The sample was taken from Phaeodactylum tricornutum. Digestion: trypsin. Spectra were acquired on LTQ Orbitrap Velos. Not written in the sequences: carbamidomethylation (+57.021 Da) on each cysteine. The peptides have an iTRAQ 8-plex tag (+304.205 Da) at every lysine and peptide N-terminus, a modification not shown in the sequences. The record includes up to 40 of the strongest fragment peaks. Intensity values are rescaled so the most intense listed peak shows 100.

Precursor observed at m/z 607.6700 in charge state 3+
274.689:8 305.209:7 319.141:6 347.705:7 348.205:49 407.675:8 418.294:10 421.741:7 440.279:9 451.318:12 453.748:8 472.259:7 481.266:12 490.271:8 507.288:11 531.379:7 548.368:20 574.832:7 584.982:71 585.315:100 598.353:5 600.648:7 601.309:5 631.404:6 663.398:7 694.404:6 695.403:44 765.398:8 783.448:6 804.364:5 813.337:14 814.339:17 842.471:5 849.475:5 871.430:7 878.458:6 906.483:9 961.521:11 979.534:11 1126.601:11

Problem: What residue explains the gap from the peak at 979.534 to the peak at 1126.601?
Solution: Gap of 147.067 observed, consistent with residue mass 147.068 for phenylalanine (F).

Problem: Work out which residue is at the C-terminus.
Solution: Lysine [K].

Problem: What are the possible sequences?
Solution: QSSGTITFPM(+15.99)K [confident]

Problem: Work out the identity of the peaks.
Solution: 451.318 = y1 | 598.353 = y2 | 695.403 = y3 | 348.205 = y3 2+ | 842.471 = y4 | 421.741 = y4 2+ | 472.259 = y5 2+ | 765.398 = b5 | 979.534 = b7 | 1126.601 = b8 | 631.404 = y3-CH4SO | 961.521 = b7-H2O | 305.209 = intact tag

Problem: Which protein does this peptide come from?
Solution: very-long-chain (3R)-3-hydroxyacyl-CoA dehydratase (PHATRDRAFT_44831, B7FVT1), residues 441 to 451.

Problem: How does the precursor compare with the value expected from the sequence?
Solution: The theoretical value, m/z 607.6727, yields a relative error of -4.5 ppm.